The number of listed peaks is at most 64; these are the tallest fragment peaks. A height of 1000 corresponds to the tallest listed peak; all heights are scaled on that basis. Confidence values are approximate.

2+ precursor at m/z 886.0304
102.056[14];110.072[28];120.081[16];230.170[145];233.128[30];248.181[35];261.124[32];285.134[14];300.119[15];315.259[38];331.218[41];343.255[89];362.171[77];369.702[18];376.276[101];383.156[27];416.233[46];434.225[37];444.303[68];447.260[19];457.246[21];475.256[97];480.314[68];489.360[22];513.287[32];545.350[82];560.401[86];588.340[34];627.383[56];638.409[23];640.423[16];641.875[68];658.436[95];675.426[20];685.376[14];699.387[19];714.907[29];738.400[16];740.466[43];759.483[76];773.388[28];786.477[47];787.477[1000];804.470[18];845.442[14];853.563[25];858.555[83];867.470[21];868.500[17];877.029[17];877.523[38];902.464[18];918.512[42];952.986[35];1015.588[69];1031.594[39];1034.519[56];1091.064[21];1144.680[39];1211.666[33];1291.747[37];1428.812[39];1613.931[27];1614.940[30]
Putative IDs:
  (+229.16)-IHFLLNEDALK(+229.16) 99%
Modifications: a TMT 6/10/11-plex tag on the N-terminus and a TMT 6/10/11-plex tag on K11
Molecular formula: C77[13C]8H137N17[15N]2O21
Calculated mass: 1770.0446 Da
Order not fixed by the main ion series: none
Interpreted peaks:
- Imm-E, 102.056
- Imm-H, 110.072
- Imm-F, 120.081
- tag ion, 230.170
- a1, 315.259
- b1, 343.255
- y1, 376.276
- b2, 480.314
- y2, 489.360
- y3, 560.401
- b3, 627.383
- y4, 675.426
- y10++, 714.907
- b4, 740.466
- y5, 804.470
- precursor-H2O++, 877.029
- precursor-NH3++, 877.523
- y6, 918.512
- y7, 1031.594
- y8, 1144.680
- b8, 1211.666
- y9, 1291.747
- y10, 1428.812

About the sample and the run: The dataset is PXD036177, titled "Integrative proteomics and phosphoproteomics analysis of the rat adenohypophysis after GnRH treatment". Taxonomy: Rattus norvegicus. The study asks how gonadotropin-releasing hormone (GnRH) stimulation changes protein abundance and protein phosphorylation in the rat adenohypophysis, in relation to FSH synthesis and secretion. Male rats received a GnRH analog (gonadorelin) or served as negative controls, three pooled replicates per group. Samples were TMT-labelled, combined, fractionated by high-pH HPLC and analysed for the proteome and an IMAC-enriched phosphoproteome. Recorded for this sample: material: adenohypophysis; multiplexed conditions: negative control and GnRH (gonadorelin) treated. The protein sample was treated with trypsin for digestion. The fragmentation method was HCD, and the measurements were made on Q Exactive HF.